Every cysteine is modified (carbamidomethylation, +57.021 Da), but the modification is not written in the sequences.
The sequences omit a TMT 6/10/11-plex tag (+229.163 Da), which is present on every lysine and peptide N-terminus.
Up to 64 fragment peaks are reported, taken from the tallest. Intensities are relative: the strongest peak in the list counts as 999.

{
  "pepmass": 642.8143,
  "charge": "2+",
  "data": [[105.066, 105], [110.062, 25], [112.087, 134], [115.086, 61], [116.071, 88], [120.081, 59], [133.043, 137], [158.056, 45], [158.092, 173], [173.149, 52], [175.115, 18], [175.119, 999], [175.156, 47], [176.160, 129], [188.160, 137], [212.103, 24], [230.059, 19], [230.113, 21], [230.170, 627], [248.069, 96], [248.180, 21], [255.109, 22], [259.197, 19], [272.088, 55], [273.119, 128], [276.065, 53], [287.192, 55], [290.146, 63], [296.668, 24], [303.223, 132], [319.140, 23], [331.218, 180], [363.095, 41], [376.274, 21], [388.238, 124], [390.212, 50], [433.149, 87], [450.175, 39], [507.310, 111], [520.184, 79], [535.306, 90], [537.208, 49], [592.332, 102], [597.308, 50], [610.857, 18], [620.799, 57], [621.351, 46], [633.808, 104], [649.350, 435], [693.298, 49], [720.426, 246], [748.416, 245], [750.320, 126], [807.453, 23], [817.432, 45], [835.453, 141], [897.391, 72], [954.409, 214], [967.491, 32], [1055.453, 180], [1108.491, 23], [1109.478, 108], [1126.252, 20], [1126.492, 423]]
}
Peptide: TGFGGVSCDR
Conf.: confident
Molecular formula: C50[13C]4H86N15[15N]O18S; Cleavages seen: 9 of 9; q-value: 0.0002; Protein match: Laminin subunit alpha-2 (LAMA2, P24043); Location: 446-455; Organism: Homo sapiens; Precursor neutral mass: 1283.614 Da; Residues whose order the peaks leave open: none
Assigned peaks: 175.119: y1 | 290.146: y2 | 450.175: y3 | 537.208: y4 | 693.298: y6 | 750.320: y7 | 897.391: y8 | 954.409: y9 | 331.218: b1 | 388.238: b2 | 535.306: b3 | 592.332: b4 | 649.350: b5 | 748.416: b6 | 835.453: b7 | 158.092: y1-NH3 | 273.119: y2-NH3 | 433.149: y3-NH3 | 520.184: y4-NH3 | 817.432: b7-H2O | 303.223: a1 | 507.310: a3 | 621.351: a5 | 720.426: a6 | 807.453: a7 | 633.808: parent-H2O(2+) | 230.059: int(SC-H2O) | 248.069: int(SC) | 276.065: int(CD) | 319.140: int(GFGG) | 363.095: int(SCD) | 112.087: imm. R-NH3 | 120.081: imm. F | 133.043: imm. C(cam) | 230.170: intact tag

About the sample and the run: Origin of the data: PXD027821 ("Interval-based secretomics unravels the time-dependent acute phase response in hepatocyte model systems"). The sample was prepared from Homo sapiens. The sample: material: secretome (cell culture supernatant). Protein digestion was performed with trypsin. Instrument = Q Exactive.